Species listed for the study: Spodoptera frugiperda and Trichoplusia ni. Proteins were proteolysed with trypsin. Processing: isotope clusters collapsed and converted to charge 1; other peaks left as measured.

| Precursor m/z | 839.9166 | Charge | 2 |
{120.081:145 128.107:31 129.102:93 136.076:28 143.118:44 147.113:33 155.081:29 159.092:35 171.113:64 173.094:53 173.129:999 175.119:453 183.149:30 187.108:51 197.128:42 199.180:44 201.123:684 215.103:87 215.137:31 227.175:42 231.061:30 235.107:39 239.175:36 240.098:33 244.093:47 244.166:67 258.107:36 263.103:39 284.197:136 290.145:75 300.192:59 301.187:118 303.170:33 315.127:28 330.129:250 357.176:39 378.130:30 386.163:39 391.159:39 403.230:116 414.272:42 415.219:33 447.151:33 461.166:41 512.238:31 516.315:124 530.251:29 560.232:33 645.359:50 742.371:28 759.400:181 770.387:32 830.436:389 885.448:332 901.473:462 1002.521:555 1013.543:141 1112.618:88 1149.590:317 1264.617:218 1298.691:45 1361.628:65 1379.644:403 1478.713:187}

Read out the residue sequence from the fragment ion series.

Since the precursor at m/z 839.9166 has charge 2+, its neutral mass is 1677.819 Da.

y ions, from the C-terminus, starting at water plus a proton (19.018):
y1 175.119: +156.101 = R
y2 290.145: +115.026 = D
y3 403.230: +113.085 = L/I
y4 516.315: +113.085 = L/I
y5 645.359: +129.044 = E
y6 759.400: +114.041 = N
y7 830.436: +71.036 = A
y8 901.473: +71.037 = A
y9 1002.521: +101.048 = T
y10 1149.590: +147.069 = F
y11 1264.617: +115.027 = D
y12 1379.644: +115.027 = D
y13 1478.713: +99.069 = V
Difference between MH+ and the last y ion: 200.11 = perhaps L/I + S, or T + V (order unknown)

b ions: N-terminus first, starting mass one proton (1.007):
b2 201.123: +200.116 = perhaps L/I + S, or T + V (order unknown)
b3 300.192: +99.069 = V
b4 415.219: +115.027 = D
b5 530.251: +115.032 = D

The steps fix {200.116}VDDFTAANELLDR, where a mass stands for residues that they leave open. L = Leu or Ile.

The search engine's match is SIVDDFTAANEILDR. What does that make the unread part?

- SI: calculated 200.116, observed 200.116
Its calculated mass is 1677.821 Da, and the precursor gives 1677.819.

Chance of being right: 99%
Matched peaks:
ion	m/z
F immonium	120.081
a2	173.129
y1	175.119
internal VD-CO	187.108
internal IL-CO	199.180
b2	201.123
internal VD	215.103
internal IL	227.175
internal DD	231.061
internal DF-CO	235.107
internal NE	244.093
internal DF	263.103
y2	290.145
b3	300.192
internal ANE	315.127
internal VDD	330.129
internal NEI	357.176
internal DDF	378.130
y3	403.230
b4	415.219
b5-H2O	512.238
y4	516.315
b5	530.251
y5	645.359
y6-NH3	742.371
y6	759.400
y7	830.436
y8	901.473
y9	1002.521
y10	1149.590
y11	1264.617
y12-H2O	1361.628
y12	1379.644
y13	1478.713